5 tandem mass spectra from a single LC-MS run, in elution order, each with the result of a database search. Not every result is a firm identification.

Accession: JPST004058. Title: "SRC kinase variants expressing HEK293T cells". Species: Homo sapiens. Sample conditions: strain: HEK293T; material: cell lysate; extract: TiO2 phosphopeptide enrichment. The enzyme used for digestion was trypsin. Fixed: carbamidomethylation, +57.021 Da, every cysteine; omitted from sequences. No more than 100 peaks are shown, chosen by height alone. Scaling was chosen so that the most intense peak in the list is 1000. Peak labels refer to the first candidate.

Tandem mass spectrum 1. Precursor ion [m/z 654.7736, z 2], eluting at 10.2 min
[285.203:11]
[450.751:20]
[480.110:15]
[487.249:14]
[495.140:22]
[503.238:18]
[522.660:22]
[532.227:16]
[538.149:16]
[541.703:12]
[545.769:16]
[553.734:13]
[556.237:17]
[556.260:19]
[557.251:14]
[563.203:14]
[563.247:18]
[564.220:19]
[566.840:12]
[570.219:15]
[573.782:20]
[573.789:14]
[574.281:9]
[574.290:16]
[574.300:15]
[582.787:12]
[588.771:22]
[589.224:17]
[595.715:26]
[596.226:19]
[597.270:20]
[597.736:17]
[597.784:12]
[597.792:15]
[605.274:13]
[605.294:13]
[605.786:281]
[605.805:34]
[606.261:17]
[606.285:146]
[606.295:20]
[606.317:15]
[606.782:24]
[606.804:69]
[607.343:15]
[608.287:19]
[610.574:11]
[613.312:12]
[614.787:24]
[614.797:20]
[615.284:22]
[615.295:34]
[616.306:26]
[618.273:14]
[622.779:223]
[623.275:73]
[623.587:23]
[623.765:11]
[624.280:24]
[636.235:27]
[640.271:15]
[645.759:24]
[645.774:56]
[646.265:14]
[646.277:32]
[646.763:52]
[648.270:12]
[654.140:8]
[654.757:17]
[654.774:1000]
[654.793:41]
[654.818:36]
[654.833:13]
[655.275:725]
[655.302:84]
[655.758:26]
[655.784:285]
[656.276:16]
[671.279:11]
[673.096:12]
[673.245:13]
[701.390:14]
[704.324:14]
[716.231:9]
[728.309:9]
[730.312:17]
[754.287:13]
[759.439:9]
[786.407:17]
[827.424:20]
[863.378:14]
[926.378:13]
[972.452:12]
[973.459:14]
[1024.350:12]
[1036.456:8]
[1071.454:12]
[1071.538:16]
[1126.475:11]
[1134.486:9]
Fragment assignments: y_5 at 671.279; y_6 at 728.309; y_8 at 1024.350; b_2 at 285.203; y_8-H3PO4 at 926.378; b_4-NH3 at 564.220; b_9-H3PO4 at 1036.456; parent-H3PO4(2+) at 605.786; parent-CH4SO(2+) at 622.779; parent-H2O(2+) at 645.774; parent(2+) at 654.774; parent-H3PO4(2+)+i at 606.285; parent-H3PO4(2+)+2i at 606.782; parent-CH4SO(2+)+i at 623.275; parent-H2O(2+)+i at 646.277
Peptide call: KRS[Phospho]EGFSM[Oxidation]DR
Confidence: 90%
Could also be: none

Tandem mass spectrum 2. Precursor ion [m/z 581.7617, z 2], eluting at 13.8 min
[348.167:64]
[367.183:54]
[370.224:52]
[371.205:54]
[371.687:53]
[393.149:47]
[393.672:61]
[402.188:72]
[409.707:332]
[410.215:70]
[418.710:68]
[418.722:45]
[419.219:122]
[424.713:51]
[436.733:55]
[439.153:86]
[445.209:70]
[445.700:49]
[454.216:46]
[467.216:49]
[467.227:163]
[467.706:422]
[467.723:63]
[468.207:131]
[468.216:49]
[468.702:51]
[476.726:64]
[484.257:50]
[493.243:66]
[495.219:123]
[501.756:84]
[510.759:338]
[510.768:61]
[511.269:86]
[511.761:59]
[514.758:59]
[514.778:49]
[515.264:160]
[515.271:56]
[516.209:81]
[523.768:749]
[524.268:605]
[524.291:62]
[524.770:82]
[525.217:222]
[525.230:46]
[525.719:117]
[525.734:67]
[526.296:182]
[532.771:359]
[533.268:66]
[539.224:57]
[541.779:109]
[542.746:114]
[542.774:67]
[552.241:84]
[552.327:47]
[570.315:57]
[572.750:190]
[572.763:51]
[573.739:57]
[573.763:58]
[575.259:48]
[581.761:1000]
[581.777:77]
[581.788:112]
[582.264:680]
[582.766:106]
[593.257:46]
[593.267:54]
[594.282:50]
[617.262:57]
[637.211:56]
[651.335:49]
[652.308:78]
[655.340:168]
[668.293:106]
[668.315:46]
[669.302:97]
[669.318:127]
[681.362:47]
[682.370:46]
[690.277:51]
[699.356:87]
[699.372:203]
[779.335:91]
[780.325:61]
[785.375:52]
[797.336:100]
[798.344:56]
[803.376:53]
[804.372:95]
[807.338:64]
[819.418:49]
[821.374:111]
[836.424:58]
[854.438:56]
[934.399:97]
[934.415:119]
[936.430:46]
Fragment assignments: y_6 at 668.293; y_7 at 797.336; y_8 at 934.399; y_8(2+) at 467.706; y_9(2+) at 525.217; b_4 at 495.219; b_5 at 552.241; y_3-H2O at 393.149; y_5-H2O at 593.267; y_6-H3PO4 at 570.315; y_7-H3PO4 at 699.372; y_7-H2O at 779.335; y_7-NH3 at 780.325; y_8-H3PO4 at 836.424; y_8-H3PO4(2+) at 418.722; y_9-H2O(2+) at 516.209; b_3-H2O at 348.167; b_8-H3PO4 at 821.374; parent-H3PO4(2+) at 532.771; parent-H2O(2+) at 572.750; parent(2+) at 581.761; int. DHEG at 439.153; y_8(2+)+i at 468.207; y_9(2+)+i at 525.719; parent-H3PO4(2+)+i at 533.268; parent(2+)+i at 582.264; parent(2+)+2i at 582.766; y_7+i at 798.344
Peptide call: LDHEGVTS[Phospho]PK
Confidence: 85%
Could also be: LDHEGVT[Phospho]SPK - 15%
Same sequence; the site is what is uncertain.

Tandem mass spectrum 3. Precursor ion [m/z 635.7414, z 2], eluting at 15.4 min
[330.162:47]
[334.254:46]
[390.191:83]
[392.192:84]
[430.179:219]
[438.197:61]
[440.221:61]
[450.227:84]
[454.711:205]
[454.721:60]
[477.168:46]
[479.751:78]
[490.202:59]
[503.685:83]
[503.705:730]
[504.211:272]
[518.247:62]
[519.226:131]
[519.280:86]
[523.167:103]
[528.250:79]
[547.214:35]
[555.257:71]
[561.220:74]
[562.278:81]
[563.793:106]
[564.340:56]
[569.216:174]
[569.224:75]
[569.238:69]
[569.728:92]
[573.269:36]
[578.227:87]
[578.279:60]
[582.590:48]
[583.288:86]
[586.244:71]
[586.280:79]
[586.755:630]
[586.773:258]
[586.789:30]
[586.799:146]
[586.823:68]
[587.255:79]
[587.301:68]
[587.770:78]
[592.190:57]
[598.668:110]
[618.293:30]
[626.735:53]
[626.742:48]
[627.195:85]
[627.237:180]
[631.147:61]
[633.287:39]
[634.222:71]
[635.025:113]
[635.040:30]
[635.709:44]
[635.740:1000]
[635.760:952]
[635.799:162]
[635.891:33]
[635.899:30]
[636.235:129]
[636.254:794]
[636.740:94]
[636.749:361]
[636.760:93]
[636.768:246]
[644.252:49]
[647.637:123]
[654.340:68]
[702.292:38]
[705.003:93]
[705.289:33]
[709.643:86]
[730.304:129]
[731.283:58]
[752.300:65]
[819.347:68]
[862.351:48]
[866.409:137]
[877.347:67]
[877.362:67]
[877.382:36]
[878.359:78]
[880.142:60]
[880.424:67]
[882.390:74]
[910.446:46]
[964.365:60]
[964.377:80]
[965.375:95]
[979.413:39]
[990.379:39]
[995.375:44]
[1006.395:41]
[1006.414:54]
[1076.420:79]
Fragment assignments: y_5 at 627.237; y_8 at 1006.414; b_5 at 644.252; b_6 at 731.283; y_8-H3PO4(2+) at 454.721; b_6-H3PO4 at 633.287; parent-H3PO4(2+) at 586.755; parent-H2O(2+) at 626.735; parent(2+) at 635.740
Peptide call: S[Phospho]PLEHSS[Phospho]PEK
Confidence: 60%
Could also be: S[Phospho]PLEHS[Phospho]SPEK - 20%
Same sequence; the site is what is uncertain.

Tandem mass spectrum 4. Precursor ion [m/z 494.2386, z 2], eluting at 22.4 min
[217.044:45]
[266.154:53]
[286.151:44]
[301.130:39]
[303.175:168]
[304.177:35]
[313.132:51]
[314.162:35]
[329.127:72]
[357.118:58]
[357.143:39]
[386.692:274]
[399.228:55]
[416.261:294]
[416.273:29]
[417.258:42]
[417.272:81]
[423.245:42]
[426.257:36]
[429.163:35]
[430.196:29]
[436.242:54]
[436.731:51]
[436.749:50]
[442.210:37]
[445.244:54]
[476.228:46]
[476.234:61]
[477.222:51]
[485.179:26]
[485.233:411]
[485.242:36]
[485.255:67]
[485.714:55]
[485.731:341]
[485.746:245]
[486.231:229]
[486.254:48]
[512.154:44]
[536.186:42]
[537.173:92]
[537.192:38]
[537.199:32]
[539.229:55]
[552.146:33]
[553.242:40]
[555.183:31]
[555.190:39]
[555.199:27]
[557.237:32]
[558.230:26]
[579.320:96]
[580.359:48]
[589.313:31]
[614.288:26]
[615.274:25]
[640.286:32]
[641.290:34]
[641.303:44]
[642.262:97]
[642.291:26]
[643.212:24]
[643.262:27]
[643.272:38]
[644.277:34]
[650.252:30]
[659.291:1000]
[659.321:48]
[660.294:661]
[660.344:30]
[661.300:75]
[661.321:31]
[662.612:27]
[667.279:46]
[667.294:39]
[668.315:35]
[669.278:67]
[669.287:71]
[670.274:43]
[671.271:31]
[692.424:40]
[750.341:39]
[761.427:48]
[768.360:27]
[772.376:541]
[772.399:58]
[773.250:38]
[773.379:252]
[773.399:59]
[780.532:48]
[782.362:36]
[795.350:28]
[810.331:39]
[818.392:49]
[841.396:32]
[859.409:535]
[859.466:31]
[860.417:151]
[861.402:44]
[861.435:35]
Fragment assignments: y_2 at 303.175; y_3 at 416.261; y_4 at 659.291; y_5 at 772.376; y_5(2+) at 386.692; y_6 at 859.409; y_2-NH3 at 286.151; y_4-NH3 at 642.262; y_6-H2O at 841.396; b_4-NH3 at 555.183; b_5-H2O at 667.279; b_6-H2O at 795.350; parent-H3PO4(2+) at 445.244; parent-H2O(2+) at 485.233; int. IY[Phospho]-CO at 329.127; int. IY[Phospho] at 357.118; int. Y[Phospho]IQ at 485.179; int. SIY[Phospho]I at 557.237; y_2+i at 304.177; y_4-NH3+i at 643.262; y_4+i at 660.294; y_4+2i at 661.300; y_5+i at 773.379; y_6+i at 860.417
Peptide call: QSIY[Phospho]IQR
Confidence: 99%
Could also be: none

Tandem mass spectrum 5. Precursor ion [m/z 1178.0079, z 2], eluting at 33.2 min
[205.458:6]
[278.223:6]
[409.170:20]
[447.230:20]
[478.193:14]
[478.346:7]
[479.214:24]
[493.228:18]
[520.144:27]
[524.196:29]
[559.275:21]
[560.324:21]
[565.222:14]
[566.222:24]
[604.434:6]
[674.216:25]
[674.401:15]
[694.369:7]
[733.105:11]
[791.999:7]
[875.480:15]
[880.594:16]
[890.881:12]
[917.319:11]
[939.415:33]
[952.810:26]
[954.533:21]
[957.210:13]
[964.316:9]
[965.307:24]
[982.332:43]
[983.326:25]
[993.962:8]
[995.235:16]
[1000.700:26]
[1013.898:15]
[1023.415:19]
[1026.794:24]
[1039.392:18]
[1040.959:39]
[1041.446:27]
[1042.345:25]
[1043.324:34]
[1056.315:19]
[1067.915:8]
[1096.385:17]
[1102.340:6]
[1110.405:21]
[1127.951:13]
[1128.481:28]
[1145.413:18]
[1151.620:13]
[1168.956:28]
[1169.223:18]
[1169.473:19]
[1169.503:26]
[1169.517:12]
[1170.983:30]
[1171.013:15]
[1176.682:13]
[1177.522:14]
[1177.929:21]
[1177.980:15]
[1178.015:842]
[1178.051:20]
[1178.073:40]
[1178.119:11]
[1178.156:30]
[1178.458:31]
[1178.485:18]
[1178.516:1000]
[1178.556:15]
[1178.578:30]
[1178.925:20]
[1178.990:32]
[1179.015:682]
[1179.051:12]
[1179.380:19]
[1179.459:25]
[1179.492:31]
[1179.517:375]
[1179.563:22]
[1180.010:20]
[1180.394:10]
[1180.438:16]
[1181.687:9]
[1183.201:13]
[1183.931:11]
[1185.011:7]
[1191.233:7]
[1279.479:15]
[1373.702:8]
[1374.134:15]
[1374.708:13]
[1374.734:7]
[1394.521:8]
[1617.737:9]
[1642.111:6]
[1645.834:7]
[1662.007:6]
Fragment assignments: y_4 at 447.230; y_5 at 560.324; y_13 at 1373.702; y_17(2+) at 939.415; b_4 at 478.193; b_5 at 565.222; b_8 at 982.332; b_10 at 1180.438; b_11 at 1279.479; b_12 at 1394.521; b_8-H2O at 964.316; b_8-NH3 at 965.307; parent-NH3(2+) at 1169.503; parent(2+) at 1178.015
Peptide call: FQSDSSSY[Phospho]PTVDSNSLLGQSR
Confidence: 90%
Could also be: none